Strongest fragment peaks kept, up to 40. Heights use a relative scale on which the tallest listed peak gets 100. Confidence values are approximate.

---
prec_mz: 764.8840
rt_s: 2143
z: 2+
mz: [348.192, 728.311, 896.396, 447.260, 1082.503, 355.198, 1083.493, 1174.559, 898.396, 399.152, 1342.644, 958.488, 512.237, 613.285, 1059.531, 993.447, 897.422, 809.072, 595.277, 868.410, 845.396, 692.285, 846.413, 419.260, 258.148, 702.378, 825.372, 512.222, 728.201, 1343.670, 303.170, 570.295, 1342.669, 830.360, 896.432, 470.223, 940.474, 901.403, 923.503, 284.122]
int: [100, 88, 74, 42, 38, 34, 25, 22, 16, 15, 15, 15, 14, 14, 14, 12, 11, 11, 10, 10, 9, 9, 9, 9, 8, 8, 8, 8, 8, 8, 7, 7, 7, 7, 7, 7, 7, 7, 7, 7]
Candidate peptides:
1. AIYVPADDLTDPAPA | very high, 99%
Precursor mass error: +5.1 ppm; Bond coverage: 8 of 14; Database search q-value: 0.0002; Protein match: ATP synthase F(1) complex catalytic subunit beta, mitochondrial (Atp5f1b, P56480); Residues: 359-373; Observed mass: 1527.753 Da
Annotation: 258.15 = y3 +APA, 355.20 = y4 +P, 470.22 = y5 +D, 1082.50 = y11, 348.19 = b3 +AIY, 447.26 = b4 +V, 845.40 = b8, 958.49 = b9 +L, 1059.53 = b10 +T, 1174.56 = b11 +D, 1342.64 = b13 +PA, 896.40 = y9-H2O, 940.47 = b9-H2O, 284.12 = int PAD, 399.15 = int PADD, 512.24 = int PADDL, 613.29 = int PADDLT

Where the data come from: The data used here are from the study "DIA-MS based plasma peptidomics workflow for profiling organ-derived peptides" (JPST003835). The sample comes from Mus musculus. Recorded for this sample: material: liver; extract: endogenous peptide extract. The spectra come from peptides that were not subjected to protease digestion. Acquired on timsTOF HT.